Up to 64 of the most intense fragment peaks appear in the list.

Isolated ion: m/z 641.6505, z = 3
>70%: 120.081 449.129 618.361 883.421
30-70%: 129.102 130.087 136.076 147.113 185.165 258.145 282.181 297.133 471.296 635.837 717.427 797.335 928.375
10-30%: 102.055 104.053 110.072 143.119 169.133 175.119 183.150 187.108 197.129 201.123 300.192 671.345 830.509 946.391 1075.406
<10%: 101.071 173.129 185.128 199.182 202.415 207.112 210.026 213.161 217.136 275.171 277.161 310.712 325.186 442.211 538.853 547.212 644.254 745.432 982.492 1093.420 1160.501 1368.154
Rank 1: EGDLRDEMM[Oxidation]LVFPVQK (probable, 90%)
Calculated monoisotopic mass: 1921.9278 Da
Matched intensity: 53%
Backbone bonds with an ion: 7 of 15
Source protein: Small ribosomal subunit protein uS5 (Tb10.61.1960, Q388D3)
Neutral mass: 1921.930 Da
Identified fragments: y1 = 147.11, y2 = 275.17, y4 = 471.30, y5 = 618.36, y6 = 717.43, y7 = 830.51, b8 = 946.39, b9 = 1093.42, b9^2+ = 547.21, y1-18 = 129.10, y1-17 = 130.09, y2-17 = 258.15, b7-18 = 797.34, b8-18 = 928.38, b9-18 = 1075.41, a1 = 102.06, internal PV-28 = 169.13, internal LV-28 = 185.17, internal PV = 197.13, internal LV = 213.16, internal PVQ = 325.19, imm(Q) = 101.07, imm(M) = 104.05, imm(F) = 120.08

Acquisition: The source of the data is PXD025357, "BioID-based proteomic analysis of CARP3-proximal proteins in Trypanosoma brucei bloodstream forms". Biological source: Trypanosoma brucei. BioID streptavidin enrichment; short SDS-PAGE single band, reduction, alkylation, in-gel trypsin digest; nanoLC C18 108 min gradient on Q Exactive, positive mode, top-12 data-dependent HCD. Experimental condition: material: cells; time: bloodstream form. The proteins were cleaved with trypsin. The data come from Q Exactive. Where isotope peaks gave a fragment's charge, it was converted to its singly charged m/z.